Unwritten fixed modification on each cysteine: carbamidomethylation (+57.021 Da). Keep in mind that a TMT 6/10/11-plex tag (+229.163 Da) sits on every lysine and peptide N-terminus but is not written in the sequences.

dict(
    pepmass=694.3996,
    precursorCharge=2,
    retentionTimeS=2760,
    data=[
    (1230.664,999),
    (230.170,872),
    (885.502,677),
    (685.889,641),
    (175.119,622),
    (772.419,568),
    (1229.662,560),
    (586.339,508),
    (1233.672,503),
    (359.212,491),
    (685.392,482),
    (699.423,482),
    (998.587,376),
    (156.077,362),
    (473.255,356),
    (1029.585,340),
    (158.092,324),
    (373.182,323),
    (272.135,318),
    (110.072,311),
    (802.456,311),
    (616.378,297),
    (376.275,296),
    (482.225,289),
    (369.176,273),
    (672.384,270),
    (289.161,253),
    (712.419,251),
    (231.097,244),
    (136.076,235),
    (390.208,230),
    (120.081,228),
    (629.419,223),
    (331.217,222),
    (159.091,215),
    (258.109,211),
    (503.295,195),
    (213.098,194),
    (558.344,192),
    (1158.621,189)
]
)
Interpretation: ENLWLLTGGR (almost certain, 99%)
Formula: C60[13C]4H103N16[15N]O17 | Mass error: +1.7 ppm | Measured neutral mass: 1386.785 Da
Identified fragments:
| m/z | ion |
|---|---|
| 175.12 | y1 |
| 289.16 | y3 |
| 390.21 | y4 |
| 503.30 | y5 |
| 616.38 | y6 |
| 802.46 | y7 |
| 1029.59 | y9 |
| 359.21 | b1 |
| 473.26 | b2 |
| 586.34 | b3 |
| 772.42 | b4 |
| 885.50 | b5 |
| 998.59 | b6 |
| 158.09 | y1-NH3 |
| 272.14 | y3-NH3 |
| 373.18 | y4-NH3 |
| 331.22 | a1 |
| 558.34 | a3 |
| 685.39 | precursor-H2O++ |
| 685.89 | precursor-NH3++ |
| 159.09 | immonium W |
| 230.17 | whole tag |

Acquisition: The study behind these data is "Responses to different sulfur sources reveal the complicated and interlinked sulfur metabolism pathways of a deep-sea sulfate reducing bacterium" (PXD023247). Sample from Oceanidesulfovibrio marinus. Sample conditions: run type: fraction series; strain: CS1; material: cells. Proteolysis: trypsin. Instrument and fragmentation method: Q Exactive Plus, HCD.